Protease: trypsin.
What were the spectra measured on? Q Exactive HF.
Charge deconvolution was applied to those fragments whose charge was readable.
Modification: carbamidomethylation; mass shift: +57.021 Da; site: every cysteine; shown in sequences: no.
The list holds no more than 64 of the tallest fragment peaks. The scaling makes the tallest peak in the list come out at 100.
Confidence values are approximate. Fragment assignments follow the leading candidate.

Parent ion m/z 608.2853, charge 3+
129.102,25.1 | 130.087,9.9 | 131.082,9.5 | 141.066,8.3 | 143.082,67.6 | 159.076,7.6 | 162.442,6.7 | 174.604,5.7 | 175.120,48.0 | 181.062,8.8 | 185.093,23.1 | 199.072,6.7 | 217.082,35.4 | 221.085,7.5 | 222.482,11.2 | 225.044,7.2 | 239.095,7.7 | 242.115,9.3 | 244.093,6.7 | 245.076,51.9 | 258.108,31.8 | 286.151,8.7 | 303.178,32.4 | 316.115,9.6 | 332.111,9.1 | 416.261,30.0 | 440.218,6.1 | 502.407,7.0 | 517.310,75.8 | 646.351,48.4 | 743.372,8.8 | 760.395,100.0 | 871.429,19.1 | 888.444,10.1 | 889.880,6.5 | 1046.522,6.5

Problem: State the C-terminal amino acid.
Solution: That is arginine (R).

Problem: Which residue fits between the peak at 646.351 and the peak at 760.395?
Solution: It works out to 114.044, which fits asparagine (N) (residue mass 114.043).

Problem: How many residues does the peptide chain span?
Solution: Number of residues: 17.

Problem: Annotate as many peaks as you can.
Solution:
ion	m/z
y1	175.120
y2	303.178
y3	416.261
y4	517.310
y5	646.351
y6	760.395
y9	1046.522
b2	143.082
b3	258.108
y2-NH3	286.151
y6-NH3	743.372
y7-NH3	871.429
internal-TG-CO	131.082
internal-TG-H2O	141.066
internal-TG	159.076
internal-ES-H2O	199.072
internal-ES	217.082
internal-NE	244.093
internal-DE	245.076
internal-ADE	316.115
internal-DES	332.111

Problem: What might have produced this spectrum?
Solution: {"AADESTTTGTQNETLQR": "99%"}

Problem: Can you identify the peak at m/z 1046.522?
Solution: That's y9 at m/z 1046.522, in other words the last 9 residues (GTQNETLQR), charge 1+.

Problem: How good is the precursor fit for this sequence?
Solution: Calculated m/z 608.2853 implies an error of 0.0 ppm.

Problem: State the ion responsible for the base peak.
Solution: m/z 760.395, ion y6, the last 6 residues (NETLQR), charge 1+.